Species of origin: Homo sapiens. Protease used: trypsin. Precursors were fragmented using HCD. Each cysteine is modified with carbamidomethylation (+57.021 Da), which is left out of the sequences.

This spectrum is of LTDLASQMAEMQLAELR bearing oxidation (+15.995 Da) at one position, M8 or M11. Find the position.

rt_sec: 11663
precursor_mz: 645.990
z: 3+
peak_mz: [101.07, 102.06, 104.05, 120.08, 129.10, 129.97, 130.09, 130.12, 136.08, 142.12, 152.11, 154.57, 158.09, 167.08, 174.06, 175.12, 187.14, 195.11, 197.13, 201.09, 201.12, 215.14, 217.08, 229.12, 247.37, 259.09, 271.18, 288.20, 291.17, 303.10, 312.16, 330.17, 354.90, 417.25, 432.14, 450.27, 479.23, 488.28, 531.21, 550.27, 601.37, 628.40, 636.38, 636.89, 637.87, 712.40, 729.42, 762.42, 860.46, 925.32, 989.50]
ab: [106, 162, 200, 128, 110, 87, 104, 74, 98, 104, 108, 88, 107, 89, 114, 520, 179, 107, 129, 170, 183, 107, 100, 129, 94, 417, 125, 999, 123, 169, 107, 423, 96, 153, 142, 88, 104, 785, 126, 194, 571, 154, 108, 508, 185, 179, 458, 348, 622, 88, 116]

M8 is the modified position, so the peptide reads LTDLASQM(ox)AEMQLAELR. The observation of y7 at 860.46 and y8 at 989.50 is consistent with M8 and inconsistent with M11.

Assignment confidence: near certain, 99%
Peak identities: imm. Q = 101.07, imm. E = 102.06, imm. M = 104.05, y1-NH3 = 158.09, y1 = 175.12, a2 = 187.14, b2-H2O = 197.13, internal-AE = 201.09, internal-DL-CO = 201.12, b2 = 215.14, internal-TD = 217.08, internal-DL = 229.12, y2-NH3 = 271.18, y2 = 288.20, b3-H2O = 312.16, b3 = 330.17, y3 = 417.25, y4 = 488.28, y5 = 601.37, y6-NH3 = 712.40, y6 = 729.42, y7 = 860.46, y8 = 989.50